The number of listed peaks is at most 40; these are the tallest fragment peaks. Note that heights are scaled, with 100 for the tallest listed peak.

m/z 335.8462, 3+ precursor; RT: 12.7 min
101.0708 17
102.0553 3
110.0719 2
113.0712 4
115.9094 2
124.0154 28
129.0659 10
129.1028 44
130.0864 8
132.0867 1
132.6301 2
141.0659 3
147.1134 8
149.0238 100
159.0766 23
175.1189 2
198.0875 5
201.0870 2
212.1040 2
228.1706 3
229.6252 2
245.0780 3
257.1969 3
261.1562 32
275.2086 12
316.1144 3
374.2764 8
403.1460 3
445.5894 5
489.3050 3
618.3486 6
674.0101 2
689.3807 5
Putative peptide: TGASAEDVKK
Confidence: 0.99
Runners-up: none
Precursor error: +2.9 ppm; Cleavages seen: 7 of 9; Protein: Trigger factor (tig, A0AA87TGH7); Precursor neutral mass: 1004.517 Da; Order not fixed by the main ion series: T1-G2, A3-S4
Fragment matches: {"147.1134": "y1", "275.2086": "y2", "374.2764": "y3", "489.3050": "y4", "618.3486": "y5", "689.3807": "y6", "159.0766": "b2", "129.1028": "y1-H2O", "130.0864": "y1-NH3", "257.1969": "y2-H2O", "141.0659": "b2-H2O", "212.1040": "b3-H2O", "316.1144": "int. AED", "403.1460": "int. SAED", "102.0553": "imm. E"}

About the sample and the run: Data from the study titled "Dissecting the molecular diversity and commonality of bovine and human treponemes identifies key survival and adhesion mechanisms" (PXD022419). Experimental condition: material: cell pellet. Peptides were produced with trypsin as the protease. These spectra were measured on Q Exactive.